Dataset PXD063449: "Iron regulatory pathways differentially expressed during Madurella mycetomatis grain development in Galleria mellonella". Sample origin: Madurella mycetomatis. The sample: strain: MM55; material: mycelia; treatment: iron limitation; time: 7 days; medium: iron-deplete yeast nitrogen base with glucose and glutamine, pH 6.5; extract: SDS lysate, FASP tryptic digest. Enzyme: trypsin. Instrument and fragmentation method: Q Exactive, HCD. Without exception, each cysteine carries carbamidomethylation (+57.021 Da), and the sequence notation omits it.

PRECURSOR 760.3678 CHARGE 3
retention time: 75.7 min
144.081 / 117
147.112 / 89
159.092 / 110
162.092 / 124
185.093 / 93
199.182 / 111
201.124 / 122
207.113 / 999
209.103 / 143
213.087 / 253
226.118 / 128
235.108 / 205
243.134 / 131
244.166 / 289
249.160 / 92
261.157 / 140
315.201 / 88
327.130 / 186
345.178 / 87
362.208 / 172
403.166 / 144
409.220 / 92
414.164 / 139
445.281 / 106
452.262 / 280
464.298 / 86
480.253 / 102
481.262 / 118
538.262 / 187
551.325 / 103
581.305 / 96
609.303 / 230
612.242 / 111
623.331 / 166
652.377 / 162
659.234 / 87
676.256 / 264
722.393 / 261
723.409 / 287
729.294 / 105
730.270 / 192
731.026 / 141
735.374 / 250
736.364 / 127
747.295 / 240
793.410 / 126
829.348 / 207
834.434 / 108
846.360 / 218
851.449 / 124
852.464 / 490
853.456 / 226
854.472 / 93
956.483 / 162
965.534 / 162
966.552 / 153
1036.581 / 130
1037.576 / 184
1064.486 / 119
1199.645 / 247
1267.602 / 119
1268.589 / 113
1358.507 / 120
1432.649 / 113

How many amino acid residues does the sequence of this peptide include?
Residue count: 21.

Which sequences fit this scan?
SFPDNSFDAVYAIEATVHAPK (99%)

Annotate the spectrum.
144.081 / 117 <n/a>
147.112 / 89 <y1>
159.092 / 110 <n/a>
162.092 / 124 <n/a>
185.093 / 93 <n/a>
199.182 / 111 <n/a>
201.124 / 122 <n/a>
207.113 / 999 <a2>
209.103 / 143 <n/a>
213.087 / 253 <n/a>
226.118 / 128 <n/a>
235.108 / 205 <b2>
243.134 / 131 <n/a>
244.166 / 289 <y2>
249.160 / 92 <n/a>
261.157 / 140 <n/a>
315.201 / 88 <y3>
327.130 / 186 <int PDN>
345.178 / 87 <n/a>
362.208 / 172 <y7^2>
403.166 / 144 <n/a>
409.220 / 92 <int ATVH>
414.164 / 139 <int PDNS>
445.281 / 106 <n/a>
452.262 / 280 <y4>
464.298 / 86 <n/a>
480.253 / 102 <n/a>
481.262 / 118 <n/a>
538.262 / 187 <n/a>
551.325 / 103 <y5>
581.305 / 96 <n/a>
609.303 / 230 <n/a>
612.242 / 111 <n/a>
623.331 / 166 <n/a>
652.377 / 162 <y6>
659.234 / 87 <n/a>
676.256 / 264 <int PDNSFD>
722.393 / 261 <n/a>
723.409 / 287 <y7>
729.294 / 105 <n/a>
730.270 / 192 <n/a>
731.026 / 141 <n/a>
735.374 / 250 <n/a>
736.364 / 127 <n/a>
747.295 / 240 <n/a>
793.410 / 126 <n/a>
829.348 / 207 <n/a>
834.434 / 108 <y8-H2O>
846.360 / 218 <n/a>
851.449 / 124 <n/a>
852.464 / 490 <y8>
853.456 / 226 <n/a>
854.472 / 93 <n/a>
956.483 / 162 <n/a>
965.534 / 162 <y9>
966.552 / 153 <n/a>
1036.581 / 130 <y10>
1037.576 / 184 <n/a>
1064.486 / 119 <n/a>
1199.645 / 247 <y11>
1267.602 / 119 <n/a>
1268.589 / 113 <n/a>
1358.507 / 120 <n/a>
1432.649 / 113 <n/a>

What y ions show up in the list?
y1, y2, y3, y4, y5, y6, y7, y8, y9, y10 and y11.

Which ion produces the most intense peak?
The ion a2 gives the peak at m/z 207.113; it corresponds to the first 2 residues (SF), charge 1+, minus CO.